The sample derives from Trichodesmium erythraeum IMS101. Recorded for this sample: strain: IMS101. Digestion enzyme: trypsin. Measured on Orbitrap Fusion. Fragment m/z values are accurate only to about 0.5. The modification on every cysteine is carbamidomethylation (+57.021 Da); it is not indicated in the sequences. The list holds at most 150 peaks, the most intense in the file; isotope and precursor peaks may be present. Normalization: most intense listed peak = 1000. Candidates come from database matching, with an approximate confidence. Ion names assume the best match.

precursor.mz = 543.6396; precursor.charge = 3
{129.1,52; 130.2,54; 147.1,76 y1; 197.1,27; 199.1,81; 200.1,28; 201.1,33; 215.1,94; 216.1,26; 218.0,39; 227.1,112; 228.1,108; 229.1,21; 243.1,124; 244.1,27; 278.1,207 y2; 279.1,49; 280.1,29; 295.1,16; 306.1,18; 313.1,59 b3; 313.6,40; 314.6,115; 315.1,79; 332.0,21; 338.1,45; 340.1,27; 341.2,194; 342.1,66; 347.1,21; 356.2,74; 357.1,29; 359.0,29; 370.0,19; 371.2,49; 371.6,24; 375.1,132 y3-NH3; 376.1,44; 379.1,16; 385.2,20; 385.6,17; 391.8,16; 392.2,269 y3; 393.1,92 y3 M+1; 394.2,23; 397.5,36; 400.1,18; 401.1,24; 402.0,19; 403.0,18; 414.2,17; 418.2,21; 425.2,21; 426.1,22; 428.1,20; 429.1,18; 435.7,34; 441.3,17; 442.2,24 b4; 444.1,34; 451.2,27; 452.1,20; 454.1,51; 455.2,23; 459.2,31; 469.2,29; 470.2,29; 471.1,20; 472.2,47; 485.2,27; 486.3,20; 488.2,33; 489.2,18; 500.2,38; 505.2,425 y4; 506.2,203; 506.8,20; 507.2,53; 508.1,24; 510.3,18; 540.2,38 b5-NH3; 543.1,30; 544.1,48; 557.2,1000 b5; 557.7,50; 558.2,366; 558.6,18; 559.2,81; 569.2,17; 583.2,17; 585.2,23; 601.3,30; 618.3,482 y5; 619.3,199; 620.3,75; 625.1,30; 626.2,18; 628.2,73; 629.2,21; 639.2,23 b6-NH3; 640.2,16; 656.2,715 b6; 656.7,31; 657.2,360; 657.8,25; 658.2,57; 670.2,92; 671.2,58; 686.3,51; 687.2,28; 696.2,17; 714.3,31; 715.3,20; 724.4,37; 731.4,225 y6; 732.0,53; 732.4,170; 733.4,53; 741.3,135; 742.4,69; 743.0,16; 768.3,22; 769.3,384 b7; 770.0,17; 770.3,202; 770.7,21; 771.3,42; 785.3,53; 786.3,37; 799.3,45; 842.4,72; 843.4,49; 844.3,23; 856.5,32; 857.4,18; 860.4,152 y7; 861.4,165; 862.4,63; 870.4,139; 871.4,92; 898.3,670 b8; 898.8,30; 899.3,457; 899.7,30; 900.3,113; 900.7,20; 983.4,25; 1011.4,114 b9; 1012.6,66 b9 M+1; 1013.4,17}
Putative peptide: GVREDVLEILLNMK
Est. probability: 0.99
Runners-up: none found
Elemental formula: C71H125N19O22S; Monoisotopic mass: 1627.8967 Da; Mass error: +0.1 ppm; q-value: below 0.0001; Protein: DNA-directed RNA polymerase subunit alpha (rpoA, Q110D1); Protein's organism: Trichodesmium erythraeum; Order not shown by the fragments: G1-R3